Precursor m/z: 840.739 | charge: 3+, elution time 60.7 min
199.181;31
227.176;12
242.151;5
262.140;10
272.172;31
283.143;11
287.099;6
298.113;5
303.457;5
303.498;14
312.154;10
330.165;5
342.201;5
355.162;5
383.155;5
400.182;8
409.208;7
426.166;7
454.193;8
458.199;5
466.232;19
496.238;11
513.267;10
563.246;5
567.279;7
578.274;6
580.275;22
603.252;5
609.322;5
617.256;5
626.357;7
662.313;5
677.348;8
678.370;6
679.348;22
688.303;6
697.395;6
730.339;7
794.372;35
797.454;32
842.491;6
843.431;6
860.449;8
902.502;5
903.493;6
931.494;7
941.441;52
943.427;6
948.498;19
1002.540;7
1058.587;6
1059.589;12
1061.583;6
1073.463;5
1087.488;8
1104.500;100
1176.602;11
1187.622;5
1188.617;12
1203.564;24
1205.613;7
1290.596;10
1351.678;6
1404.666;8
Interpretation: IIDNGLAYAANNSVYFDVNGFDK (confidence 99%)
Mods: none
Calculated monoisotopic mass: 2519.1969 Da
Bonds covered: 19 of 22
Source protein: Cysteine--tRNA ligase, cytoplasmic (CysRS, Q7KN90)
Position in protein: 247-269
Organism: Drosophila melanogaster
Measured neutral mass: 2519.195 Da
Marked peaks: a(2) (199.18) | b(2) (227.18) | internal-GLA (242.15) | y(2) (262.14) | internal-DNG (287.10) | b(3) (342.20) | internal-IDNG (400.18) | y(3) (409.21) | internal-YFD (426.17) | y(4) (466.23) | b(5)-NH3 (496.24) | b(5) (513.27) | y(5)-NH3 (563.25) | y(5) (580.28) | b(6)-NH3 (609.32) | b(6) (626.36) | y(6)-NH3 (662.31) | y(6) (679.35) | b(7) (697.40) | y(7) (794.37) | b(8)-NH3 (843.43) | b(8) (860.45) | a(9) (903.49) | b(9) (931.49) | y(8) (941.44) | b(10) (1002.54) | y(9)-NH3 (1087.49) | y(9) (1104.50) | y(10) (1203.56) | y(11) (1290.60) | y(12) (1404.67)

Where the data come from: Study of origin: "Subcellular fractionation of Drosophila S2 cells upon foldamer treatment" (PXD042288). organism=Drosophila melanogaster. Sample conditions: material: cultured cells; medium: Schneider's Drosophila medium; time: 48 h. Proteolytic enzyme: trypsin. Instrument and fragmentation method: Q Exactive HF, HCD.